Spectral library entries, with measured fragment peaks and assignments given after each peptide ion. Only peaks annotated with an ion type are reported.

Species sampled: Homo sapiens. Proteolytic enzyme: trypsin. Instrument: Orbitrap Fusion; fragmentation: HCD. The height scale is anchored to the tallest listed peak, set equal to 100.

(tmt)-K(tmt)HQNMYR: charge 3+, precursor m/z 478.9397
110.071,18 [immonium H] 136.076,27 [immonium Y] 158.092,16 [y1-NH3] 175.119,85 [y1] 230.170,58 [intact tag] 294.217,22 [b1^2] 321.155,15 [y2-NH3] 362.747,30 [b2^2]
424.695,18 [y6^2] 426.776,29 [b3^2] 472.935,17 [prec-H2O^3] 473.265,42 [prec-NH3^3] 483.797,100 [b4^2] 549.318,65 [b5^2] 583.265,28 [y4] 587.426,16 [b1]
630.844,43 [b6^2] 711.325,43 [y5] 848.384,59 [y6]
Confidence in the match: 99%

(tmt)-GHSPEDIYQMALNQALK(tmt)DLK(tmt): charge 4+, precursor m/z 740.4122
136.076,27 [immonium Y] 230.170,25 [intact tag] 376.276,30 [y1] 426.706,100 [b6^2] 483.249,35 [b7^2] 489.360,18 [y2] 511.283,20 [b3] 564.780,15 [b8^2]
573.386,21 [y6^2] 628.809,35 [b9^2] 694.438,43 [y8^2] 750.980,36 [y9^2] 786.499,47 [y10^2] 852.018,52 [y11^2] 852.406,38 [b6] 907.537,17 [y12-NH3^2]
916.053,30 [y12^2] 965.491,24 [b7] 1128.552,18 [b8]
Confidence in the match: 99%

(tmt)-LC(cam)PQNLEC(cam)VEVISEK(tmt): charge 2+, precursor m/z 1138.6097
230.170,98 [intact tag] 315.259,17 [a1] 343.254,48 [b1] 376.275,49 [y1] 475.290,28 [a2] 503.285,100 [b2] 505.318,19 [y2] 592.351,71 [y3]
705.435,40 [y4] 728.395,25 [b4] 804.501,33 [y5] 842.441,31 [b5] 927.523,11 [a6] 933.546,37 [y6] 955.522,33 [b6] 1032.612,15 [y7]
1084.566,46 [b7] 1129.598,17 [prec-H2O^2] 1130.091,68 [prec-NH3^2] 1192.644,36 [y8] 1244.596,20 [b8] 1321.688,47 [y9] 1343.660,23 [b9] 1434.771,15 [y10]
1472.703,30 [b10] 1548.812,17 [y11] 1571.781,21 [b11] 1684.853,24 [b12] 1771.897,10 [b13] 1773.920,43 [y13] 1933.951,12 [y14]
Confidence in the match: 99%

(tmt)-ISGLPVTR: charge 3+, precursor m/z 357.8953
112.087,2 [immonium R-NH3] 158.092,5 [y1-NH3] 169.134,22 [int PV-CO] 173.129,2 [int VT-CO] 175.119,22 [y1] 197.129,8 [int PV] 201.123,3 [int VT] 230.170,20 [intact tag]
236.648,19 [y4^2] 259.140,14 [y2-NH3] 276.166,25 [y2] 298.176,2 [int PVT] 315.259,13 [a1] 343.254,18 [b1] 375.235,47 [y3] 402.291,4 [a2]
412.277,6 [b2-H2O] 430.286,43 [b2] 454.278,2 [y4-H2O] 455.261,6 [y4-NH3] 459.313,18 [a3] 469.297,11 [b3-H2O] 472.288,63 [y4] 487.308,100 [b3]
572.397,19 [a4] 600.392,9 [b4]
Confidence in the match: 99%

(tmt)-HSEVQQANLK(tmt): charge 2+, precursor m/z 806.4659
230.170,100 [intact tag] 339.234,18 [a1] 367.229,59 [b1] 376.275,55 [y1] 454.261,19 [b2] 489.360,25 [y2] 555.307,7 [a3] 583.304,53 [b3]
603.403,34 [y3] 654.377,10 [a4] 674.440,35 [y4] 682.373,43 [b4] 785.474,8 [y5-NH3] 797.460,45 [prec-H2O^2] 797.956,86 [prec-NH3^2] 802.500,31 [y5]
810.431,40 [b5] 913.532,12 [y6-NH3] 930.558,43 [y6] 938.491,27 [b6] 1009.526,24 [b7] 1029.627,37 [y7] 1123.569,30 [b8] 1158.667,24 [y8]
1228.676,10 [y9-NH3] 1236.655,24 [b9] 1245.700,80 [y9]
Confidence in the match: 99%